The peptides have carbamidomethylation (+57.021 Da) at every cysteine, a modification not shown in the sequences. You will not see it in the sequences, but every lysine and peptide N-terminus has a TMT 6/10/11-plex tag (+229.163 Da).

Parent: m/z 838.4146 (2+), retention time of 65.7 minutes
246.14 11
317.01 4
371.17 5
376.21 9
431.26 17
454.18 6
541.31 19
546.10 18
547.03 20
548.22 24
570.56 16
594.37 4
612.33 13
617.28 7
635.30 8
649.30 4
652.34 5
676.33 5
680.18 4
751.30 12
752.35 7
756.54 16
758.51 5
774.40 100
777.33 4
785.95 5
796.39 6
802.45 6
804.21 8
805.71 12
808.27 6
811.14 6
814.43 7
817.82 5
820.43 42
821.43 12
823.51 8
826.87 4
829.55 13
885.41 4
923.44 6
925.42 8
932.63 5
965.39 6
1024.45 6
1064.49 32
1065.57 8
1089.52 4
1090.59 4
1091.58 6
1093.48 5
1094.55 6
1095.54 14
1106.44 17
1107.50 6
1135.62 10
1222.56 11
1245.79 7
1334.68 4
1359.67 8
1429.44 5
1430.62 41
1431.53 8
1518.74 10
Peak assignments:
246.14,y2 +AR
652.34,y6
751.30,y7 +V
376.21,y7(2+)
1064.49,y10 +PSE
1135.62,y11 +A
1222.56,y12 +S
1359.67,y13 +H
454.18,b2 +SH
541.31,b3 +S
612.33,b4 +A
796.39,b6 +PS
925.42,b7 +E
1024.45,b8 +V
1430.62,b12
431.26,y4-NH3
635.30,y6-NH3
594.37,b4-H2O
829.55,p-H2O(2+)
752.35,y7 13C
1065.57,y10 13C
1431.53,b12 13C
First choice: SHSAPSEVGFSDAR
Chance of being right: 0.99
PTMs: only the fixed ones | Chemical formula: C68[13C]4H111N20[15N]O25 | Intensity explained: 36% | Backbone bonds with an ion: 8 of 13 | Protein: Leucine zipper protein 1 (LUZP1, Q86V48) | Protein positions: 903-916 | Measured neutral mass: 1674.815 Da

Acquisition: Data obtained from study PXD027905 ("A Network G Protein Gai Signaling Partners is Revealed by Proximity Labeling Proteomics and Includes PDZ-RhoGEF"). Sample from Homo sapiens. Peptides were produced with trypsin as the protease. Instrument: Orbitrap Fusion; fragmentation: CID. Fragment tolerance: 0.5 m/z.